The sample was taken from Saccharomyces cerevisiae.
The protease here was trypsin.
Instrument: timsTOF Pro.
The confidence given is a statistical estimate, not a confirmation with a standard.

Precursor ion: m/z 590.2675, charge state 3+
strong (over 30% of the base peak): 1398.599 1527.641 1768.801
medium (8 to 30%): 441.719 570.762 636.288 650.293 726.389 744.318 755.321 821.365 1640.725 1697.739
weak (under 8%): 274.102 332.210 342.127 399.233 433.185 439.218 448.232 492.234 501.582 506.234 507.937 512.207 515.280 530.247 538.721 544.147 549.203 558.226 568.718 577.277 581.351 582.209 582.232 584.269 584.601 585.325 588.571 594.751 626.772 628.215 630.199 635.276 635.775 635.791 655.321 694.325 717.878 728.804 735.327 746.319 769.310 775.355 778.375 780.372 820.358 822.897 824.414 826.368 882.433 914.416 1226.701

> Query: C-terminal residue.
Lysine (K).

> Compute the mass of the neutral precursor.
Computed: 1767.781 Da. Method: (m/z − 1.00728) × 3.

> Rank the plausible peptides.
AGIEEEEESFREESK
Probability correct: 0.99

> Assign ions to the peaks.
y12+	1527.641
y11+	1398.599
y13+	1640.725
y14+	1697.739
y12-H2O++	755.321
y9++	570.762
y7++	441.719
p-NH3+++	584.601
p-H2O+++	584.269
y8++	506.234
y7+	882.433
y10++ 13C	635.775
y10-NH3++	626.772
y4+	492.234
y10++	635.276
y6-NH3+	778.375

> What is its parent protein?
Regulatory protein SWI6 (SWI6, P09959), residues 628 to 642.